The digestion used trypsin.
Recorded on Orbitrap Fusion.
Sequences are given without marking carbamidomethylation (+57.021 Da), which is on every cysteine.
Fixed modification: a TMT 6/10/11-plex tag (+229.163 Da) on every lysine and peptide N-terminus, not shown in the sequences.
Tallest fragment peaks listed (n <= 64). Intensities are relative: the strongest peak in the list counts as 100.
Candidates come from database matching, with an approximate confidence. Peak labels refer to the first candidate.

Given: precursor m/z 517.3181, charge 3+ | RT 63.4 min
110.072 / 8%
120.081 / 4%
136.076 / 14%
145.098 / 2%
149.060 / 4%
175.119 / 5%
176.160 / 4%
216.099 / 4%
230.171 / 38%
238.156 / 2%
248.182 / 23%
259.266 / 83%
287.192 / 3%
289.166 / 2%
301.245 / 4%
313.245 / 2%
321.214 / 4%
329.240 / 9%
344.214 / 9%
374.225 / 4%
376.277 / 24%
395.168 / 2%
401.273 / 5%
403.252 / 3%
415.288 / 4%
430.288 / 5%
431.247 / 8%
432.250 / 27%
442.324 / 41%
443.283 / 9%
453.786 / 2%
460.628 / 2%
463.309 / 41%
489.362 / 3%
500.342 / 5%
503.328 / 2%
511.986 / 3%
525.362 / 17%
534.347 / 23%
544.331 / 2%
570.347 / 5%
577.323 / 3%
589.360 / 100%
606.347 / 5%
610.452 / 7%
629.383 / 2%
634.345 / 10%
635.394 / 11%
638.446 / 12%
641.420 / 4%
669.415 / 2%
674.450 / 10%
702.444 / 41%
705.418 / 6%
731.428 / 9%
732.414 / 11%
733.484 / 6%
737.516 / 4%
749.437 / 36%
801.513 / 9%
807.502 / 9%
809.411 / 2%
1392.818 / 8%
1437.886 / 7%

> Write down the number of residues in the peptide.
Number of residues: 10.

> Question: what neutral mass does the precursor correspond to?
1548.932 Da, from (m/z − 1.00728) × 3.

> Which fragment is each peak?
589.360 -> b3 | 702.444 -> b4 | 442.324 -> b2 | 463.309 -> y2 | 230.171 -> whole tag | 749.437 -> y5 | 376.277 -> y1 | 534.347 -> y3 | 525.362 -> b3-64 | 638.446 -> b4-64 | 732.414 -> y5-17 | 635.394 -> y4 | 674.450 -> a4 | 801.513 -> b5 | 329.240 -> b1 | 731.428 -> y5-18 | 216.099 -> int NT | 301.245 -> a1 | 737.516 -> b5-64

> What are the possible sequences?
VLM(ox)IVNTASK (confidence 0.99)

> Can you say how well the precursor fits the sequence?
m/z calculated: 517.3178. Resulting error: +0.6 ppm.

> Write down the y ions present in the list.
y1, y2, y3, y4 and y5.

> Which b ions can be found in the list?
b1, b2, b3, b4 and b5.